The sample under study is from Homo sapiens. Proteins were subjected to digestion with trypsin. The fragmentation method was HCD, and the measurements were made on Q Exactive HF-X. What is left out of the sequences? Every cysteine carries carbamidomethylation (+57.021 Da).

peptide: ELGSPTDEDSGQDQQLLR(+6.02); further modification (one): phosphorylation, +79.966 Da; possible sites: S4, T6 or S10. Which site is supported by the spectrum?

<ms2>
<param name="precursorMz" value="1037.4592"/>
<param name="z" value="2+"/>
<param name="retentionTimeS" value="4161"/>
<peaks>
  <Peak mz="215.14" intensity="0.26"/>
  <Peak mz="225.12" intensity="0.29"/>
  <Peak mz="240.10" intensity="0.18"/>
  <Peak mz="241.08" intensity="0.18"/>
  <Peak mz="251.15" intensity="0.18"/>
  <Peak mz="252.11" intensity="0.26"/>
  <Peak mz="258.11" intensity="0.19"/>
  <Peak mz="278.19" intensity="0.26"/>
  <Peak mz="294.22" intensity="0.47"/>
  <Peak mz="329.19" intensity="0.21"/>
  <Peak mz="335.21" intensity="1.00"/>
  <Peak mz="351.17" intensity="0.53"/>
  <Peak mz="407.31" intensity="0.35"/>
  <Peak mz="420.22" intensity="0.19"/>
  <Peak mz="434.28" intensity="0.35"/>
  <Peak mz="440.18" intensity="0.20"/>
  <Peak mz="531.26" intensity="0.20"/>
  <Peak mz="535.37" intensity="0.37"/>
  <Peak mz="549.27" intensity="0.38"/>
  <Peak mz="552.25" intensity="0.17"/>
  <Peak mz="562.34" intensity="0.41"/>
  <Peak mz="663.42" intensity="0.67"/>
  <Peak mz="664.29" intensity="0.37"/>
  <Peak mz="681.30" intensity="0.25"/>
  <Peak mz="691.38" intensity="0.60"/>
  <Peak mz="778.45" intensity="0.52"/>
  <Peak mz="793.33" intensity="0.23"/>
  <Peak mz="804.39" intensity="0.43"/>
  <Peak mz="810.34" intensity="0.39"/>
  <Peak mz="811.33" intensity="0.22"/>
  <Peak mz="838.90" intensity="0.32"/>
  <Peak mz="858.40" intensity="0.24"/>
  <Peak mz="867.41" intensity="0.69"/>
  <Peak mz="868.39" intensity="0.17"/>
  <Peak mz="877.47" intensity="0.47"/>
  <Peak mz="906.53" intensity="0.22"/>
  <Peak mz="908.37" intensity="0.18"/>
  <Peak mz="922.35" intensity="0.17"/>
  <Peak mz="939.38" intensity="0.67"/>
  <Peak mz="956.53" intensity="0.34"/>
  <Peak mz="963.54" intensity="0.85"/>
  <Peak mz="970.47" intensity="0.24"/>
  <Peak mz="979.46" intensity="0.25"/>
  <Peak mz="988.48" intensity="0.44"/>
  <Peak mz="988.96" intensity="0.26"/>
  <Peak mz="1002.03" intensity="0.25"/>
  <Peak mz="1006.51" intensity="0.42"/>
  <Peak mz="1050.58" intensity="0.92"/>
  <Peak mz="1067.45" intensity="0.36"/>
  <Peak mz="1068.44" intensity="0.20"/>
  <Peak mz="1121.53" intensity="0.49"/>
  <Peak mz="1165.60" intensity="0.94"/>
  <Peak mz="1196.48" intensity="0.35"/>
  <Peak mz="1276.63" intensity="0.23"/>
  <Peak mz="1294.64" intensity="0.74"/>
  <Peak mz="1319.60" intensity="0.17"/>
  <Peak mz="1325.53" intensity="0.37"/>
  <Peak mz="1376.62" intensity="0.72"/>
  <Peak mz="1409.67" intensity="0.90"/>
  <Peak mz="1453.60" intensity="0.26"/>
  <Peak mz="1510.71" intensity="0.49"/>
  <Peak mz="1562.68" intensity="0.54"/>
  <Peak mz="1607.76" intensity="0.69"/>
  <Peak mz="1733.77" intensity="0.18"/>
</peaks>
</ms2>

Localization to S4 is in line with y14^2 at 804.39, y13 at 1510.71 and y14 at 1607.76; localization to T6 is not. The site that agrees with y9 at 1050.58, y10 at 1165.60 and y12 at 1409.67 is S4 and not S10. The residue carrying it is S4: ELGS(+79.97)PTDEDSGQDQQLLR(+6.02).

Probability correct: 99%
Ions assigned: 1165.60 (y10), 1050.58 (y9), 1409.67 (y12), 963.54 (y8), 1294.64 (y11), 867.41 (y16-H3PO4^2), 1607.76 (y14), 663.42 (y5), 778.45 (y6), 1510.71 (y13), 294.22 (y2), 988.48 (p-H3PO4^2), 804.39 (y14^2), 535.37 (y4), 407.31 (y3), 838.90 (y15-H3PO4^2), 225.12 (b2-H2O), 215.14 (a2), 1276.63 (y11-H2O), 906.53 (y7)